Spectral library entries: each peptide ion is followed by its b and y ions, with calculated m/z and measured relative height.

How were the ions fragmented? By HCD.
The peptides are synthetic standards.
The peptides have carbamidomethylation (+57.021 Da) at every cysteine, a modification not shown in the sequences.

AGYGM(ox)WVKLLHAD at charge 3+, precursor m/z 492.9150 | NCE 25
795.472:4 y(7)
703.350:100 y(12) 2+
696.404:8 y(6)
674.840:79 y(11) 2+
636.832:7 b(11) 2+
593.308:80 y(10) 2+
568.309:3 y(5)
568.302:3 b(10) 2+
564.797:5 y(9) 2+
491.279:7 y(8) 2+
342.141:6 y(3)
292.129:2 b(3)
205.082:5 y(2)
134.045:5 y(1)
129.066:22 b(2)

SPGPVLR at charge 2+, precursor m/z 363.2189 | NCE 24
638.398:4 y(6)
551.319:1 b(6)
541.346:77 y(5)
484.324:29 y(4)
438.235:1 b(5)
387.271:10 y(3)
339.166:1 b(4)
319.703:100 y(6) 2+
288.203:5 y(2)
271.176:12 y(5) 2+
242.666:16 y(4) 2+
242.114:7 b(3)
185.092:20 b(2)
175.119:4 y(1)

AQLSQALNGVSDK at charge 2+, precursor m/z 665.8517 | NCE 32
1131.600:33 y(11)
1018.516:44 y(10)
982.532:1 b(10)
931.484:12 y(9)
883.463:1 b(9)
826.442:1 b(8)
803.426:27 y(8)
732.389:18 y(7)
712.399:1 b(7)
630.333:1 y(12) 2+
619.305:20 y(6)
599.315:3 b(6)
566.304:2 y(11) 2+
528.278:1 b(5)
509.762:1 y(10) 2+
505.262:14 y(5)
466.246:1 y(9) 2+
448.240:3 y(4)
400.219:8 b(4)
366.698:1 y(7) 2+
349.172:19 y(3)
313.187:16 b(3)
262.140:3 y(2)
200.103:100 b(2)
147.113:3 y(1)

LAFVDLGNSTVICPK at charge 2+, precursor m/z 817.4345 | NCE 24
1302.672:28 y(12)
1203.604:71 y(11)
1088.577:37 y(10)
975.493:100 y(9)
918.471:39 y(8)
917.473:12 b(9)
830.441:12 b(8)
804.428:34 y(7)
760.893:14 y(14) 2+
725.374:55 y(13) 2+
717.396:27 y(6)
659.376:29 b(6)
651.840:11 y(12) 2+
616.349:16 y(5)
546.292:38 b(5)
517.280:18 y(4)
431.265:18 b(4)
404.196:58 y(3)
332.197:57 b(3)
244.166:49 y(2)
185.128:29 b(2)
147.113:27 y(1)